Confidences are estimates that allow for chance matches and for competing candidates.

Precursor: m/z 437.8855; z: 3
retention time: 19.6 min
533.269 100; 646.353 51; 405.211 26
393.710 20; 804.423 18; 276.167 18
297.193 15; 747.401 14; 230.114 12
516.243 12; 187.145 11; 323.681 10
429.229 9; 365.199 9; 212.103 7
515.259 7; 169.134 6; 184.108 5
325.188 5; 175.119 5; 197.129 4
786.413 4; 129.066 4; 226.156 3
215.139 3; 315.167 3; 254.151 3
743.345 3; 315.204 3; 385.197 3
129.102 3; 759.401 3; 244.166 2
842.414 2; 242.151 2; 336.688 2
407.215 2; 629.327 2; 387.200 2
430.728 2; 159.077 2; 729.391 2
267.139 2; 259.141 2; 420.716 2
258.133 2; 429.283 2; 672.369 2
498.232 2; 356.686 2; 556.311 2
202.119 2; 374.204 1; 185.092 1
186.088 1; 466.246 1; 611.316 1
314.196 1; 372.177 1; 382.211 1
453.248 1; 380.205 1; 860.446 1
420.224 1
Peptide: GAANGVVSHENTR
Confidence in the match: 85%
Alternatives: none of these (confidence 15%)
Modified residues: none
Elemental formula: C52H86N20O20
Calculated mass: 1310.6327 Da
Error: +1.5 ppm
Cleavages seen: 5 of 12
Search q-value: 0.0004
Residues whose order the peaks leave open: G1-A2, A3-V6, S8-N11
Ions assigned: b2 (129.066), y1 (175.119), y2-17 (259.141), y2 (276.167), y6^2+ (372.177), y6 (743.345), y7 (842.414)
Another precursor seems to contribute: AGTLQETR, 2+, precursor 438.23. Ions: b3 (230.114), y3 (405.211), y4 (533.269), y5 (646.353), y6 (747.401), y7 (804.423)

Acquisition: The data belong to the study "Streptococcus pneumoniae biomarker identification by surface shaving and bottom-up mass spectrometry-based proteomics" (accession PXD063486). Sampled organism(s): Streptococcus pneumoniae. Sample details: strain: CCUG 17113; material: intact cells (surface-shaved peptides); medium: Columbia agar with 5% horse blood; time: 18 h (stationary phase); extract: trypsin surface shaving; method: Orbitrap Fusion Lumos, DDA. The protease here was trypsin.